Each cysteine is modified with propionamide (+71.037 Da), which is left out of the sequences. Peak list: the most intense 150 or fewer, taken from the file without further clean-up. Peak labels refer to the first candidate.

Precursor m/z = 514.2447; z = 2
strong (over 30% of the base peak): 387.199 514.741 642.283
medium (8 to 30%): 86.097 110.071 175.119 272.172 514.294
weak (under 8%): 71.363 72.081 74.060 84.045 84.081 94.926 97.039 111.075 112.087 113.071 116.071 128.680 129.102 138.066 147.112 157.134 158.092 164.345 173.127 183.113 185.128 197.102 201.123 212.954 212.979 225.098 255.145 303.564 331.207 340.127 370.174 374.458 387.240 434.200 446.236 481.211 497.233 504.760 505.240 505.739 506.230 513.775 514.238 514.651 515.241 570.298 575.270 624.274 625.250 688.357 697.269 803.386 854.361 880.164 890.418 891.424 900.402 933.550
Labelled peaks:
110.071,imm. H
175.119,y1
86.097,imm. L/I
505.240,prec-H2O²⁺
225.098,b2
331.207,y3
514.238,prec²⁺
890.418,y8
505.739,prec-H2O²⁺ isotope
72.081,imm. V
803.386,y7
688.357,y6
112.087,imm. R-NH3
891.424,y8 isotope
158.092,y1-NH3
575.270,y5
111.075,imm. H isotope
697.269,b6
340.127,b3
84.045,imm. E-H2O
446.236,y4
197.102,a2
Proposed sequence: HSDLEDVGR (very high)
PTMs: none; Chemical formula: C41H66N14O17; Calculated mass: 1026.4730 Da; Share of listed intensity explained: 31%; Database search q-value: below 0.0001; From protein: Alanine--tRNA ligase (AARS2, A0AAA9SW81); Precursor neutral mass: 1026.475 Da

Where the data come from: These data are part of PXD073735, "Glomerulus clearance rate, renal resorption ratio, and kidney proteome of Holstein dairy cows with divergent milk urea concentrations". Sample origin: Bos taurus. Digestion: trypsin. Instrument = Q Exactive HF.